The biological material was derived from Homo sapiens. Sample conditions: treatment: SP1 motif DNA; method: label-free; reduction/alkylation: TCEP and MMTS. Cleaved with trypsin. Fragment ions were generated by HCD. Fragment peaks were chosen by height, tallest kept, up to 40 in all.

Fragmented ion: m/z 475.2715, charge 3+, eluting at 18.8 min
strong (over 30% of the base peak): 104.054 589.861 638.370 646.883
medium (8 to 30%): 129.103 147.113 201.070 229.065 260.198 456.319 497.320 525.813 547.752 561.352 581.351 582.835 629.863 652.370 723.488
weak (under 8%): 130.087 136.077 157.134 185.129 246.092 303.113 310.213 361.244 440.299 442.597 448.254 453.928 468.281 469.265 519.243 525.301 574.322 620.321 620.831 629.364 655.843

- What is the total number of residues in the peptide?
  12 residues long.

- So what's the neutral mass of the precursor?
  The neutral mass is 1422.793 Da, from (m/z − 1.00728) × 3.

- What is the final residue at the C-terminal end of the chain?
  K, that is, lysine.

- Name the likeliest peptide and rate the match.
  MNGQNRPLIRPK (99%)

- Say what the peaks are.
  Imm-M at 104.054, y1-H2O+ at 129.103, y1-NH3+ at 130.087, y1+ at 147.113, b2-NH3+ at 229.065, b2+ at 246.092, b3+ at 303.113, y7++ at 440.299, prec-H2O+++ at 469.265, y8++ at 497.320, y9++ at 561.352, y10-NH3++ at 581.351, y10++ at 589.861, y11-NH3++ at 638.370, y11++ at 646.883, y6+ at 723.488

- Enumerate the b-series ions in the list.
  b2 and b3.

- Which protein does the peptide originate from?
  Erythroid transcription factor (GATA1, P15976), residues 234 to 245.